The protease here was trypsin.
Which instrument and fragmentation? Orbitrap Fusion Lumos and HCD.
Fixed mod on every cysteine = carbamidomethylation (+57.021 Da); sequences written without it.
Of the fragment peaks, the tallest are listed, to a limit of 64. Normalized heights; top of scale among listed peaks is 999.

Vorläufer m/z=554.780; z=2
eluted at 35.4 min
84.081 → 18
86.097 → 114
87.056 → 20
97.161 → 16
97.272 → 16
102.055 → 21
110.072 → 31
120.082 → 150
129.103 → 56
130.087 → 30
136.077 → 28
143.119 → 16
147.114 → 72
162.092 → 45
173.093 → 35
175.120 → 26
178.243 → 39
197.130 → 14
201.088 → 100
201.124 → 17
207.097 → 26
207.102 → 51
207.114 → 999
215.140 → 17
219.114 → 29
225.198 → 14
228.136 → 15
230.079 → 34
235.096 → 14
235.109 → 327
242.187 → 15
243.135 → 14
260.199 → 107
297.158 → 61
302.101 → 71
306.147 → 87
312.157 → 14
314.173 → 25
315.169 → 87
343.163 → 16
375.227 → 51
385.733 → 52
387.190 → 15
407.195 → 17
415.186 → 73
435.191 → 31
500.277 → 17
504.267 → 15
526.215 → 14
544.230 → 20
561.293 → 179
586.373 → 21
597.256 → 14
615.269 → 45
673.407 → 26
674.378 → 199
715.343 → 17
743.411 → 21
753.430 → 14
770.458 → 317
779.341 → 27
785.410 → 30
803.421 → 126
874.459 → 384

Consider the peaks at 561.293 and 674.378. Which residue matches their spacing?
The gap equals 113.085 and corresponds to leucine or isoleucine (L/I), which has a residue mass of 113.084.

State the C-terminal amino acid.
That is lysine (K).

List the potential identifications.
SFAELGEDIK
Estimated confidence: almost certain
Other contenders: nothing close

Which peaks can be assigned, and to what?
{"Imm-K-NH3": 84.081, "Imm-L/I": 86.097, "Imm-E": 102.055, "Imm-F": 120.082, "y1-H2O": 129.103, "y1-NH3": 130.087, "y1": 147.114, "AE-CO internal": 173.093, "AE internal": 201.088, "a2": 207.114, "EL-CO internal": 215.140, "FA internal": 219.114, "b2": 235.109, "y2-H2O": 242.187, "EL internal": 243.135, "y2": 260.199, "GED internal": 302.101, "b3": 306.147, "AEL internal": 314.173, "y3": 375.227, "a4": 407.195, "LGED internal": 415.186, "b4": 435.191, "y4": 504.267, "y5": 561.293, "y6": 674.378, "y7-H2O": 785.410, "y7": 803.421, "y8": 874.459}